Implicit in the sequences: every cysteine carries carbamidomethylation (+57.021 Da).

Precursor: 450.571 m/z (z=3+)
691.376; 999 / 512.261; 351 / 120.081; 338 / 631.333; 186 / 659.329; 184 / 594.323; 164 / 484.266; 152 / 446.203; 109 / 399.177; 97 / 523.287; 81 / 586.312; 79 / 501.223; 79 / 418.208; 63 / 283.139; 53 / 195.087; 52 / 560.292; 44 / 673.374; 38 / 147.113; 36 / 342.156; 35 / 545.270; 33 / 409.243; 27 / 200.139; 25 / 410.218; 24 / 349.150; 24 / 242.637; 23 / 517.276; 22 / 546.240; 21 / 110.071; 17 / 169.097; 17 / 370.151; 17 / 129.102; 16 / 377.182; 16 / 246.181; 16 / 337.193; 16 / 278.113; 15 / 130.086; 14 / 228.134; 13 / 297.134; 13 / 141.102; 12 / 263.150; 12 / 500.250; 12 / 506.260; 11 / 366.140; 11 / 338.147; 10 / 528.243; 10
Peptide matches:
1. GHFGLFPANYVK (99%)
Elemental formula: C66H92N16O15
Monoisotopic mass: 1348.6928 Da
Bonds covered: 10 of 11
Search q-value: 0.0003
Taxon: Mus musculus
Observed mass: 1348.691 Da
Peak identities: imm(H) (110.071), imm(F) (120.081), y1-H2O (129.102), y1-NH3 (130.086), PA-CO internal (141.102), y1 (147.113), PA internal (169.097), b2 (195.087), y2 (246.181), NY internal (278.113), PAN internal (283.139), b3 (342.156), ANY internal (349.150), NYV internal (377.182), b4 (399.177), y3 (409.243), PANY internal (446.203), a5 (484.266), y4-NH3 (506.260), b5 (512.261), y4 (523.287), PANYV internal (545.270), y5 (594.323), a6 (631.333), b6 (659.329), y6 (691.376)

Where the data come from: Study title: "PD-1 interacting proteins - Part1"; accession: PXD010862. Biological source: Mus musculus. Conditions of this sample: material: CD4+ effector T cells; extract: Strep-Tactin affinity purification of PD-1 complexes. Digest: trypsin. Instrument of acquisition: Orbitrap Fusion Lumos. Charge deconvolution was applied to those fragments whose charge was readable.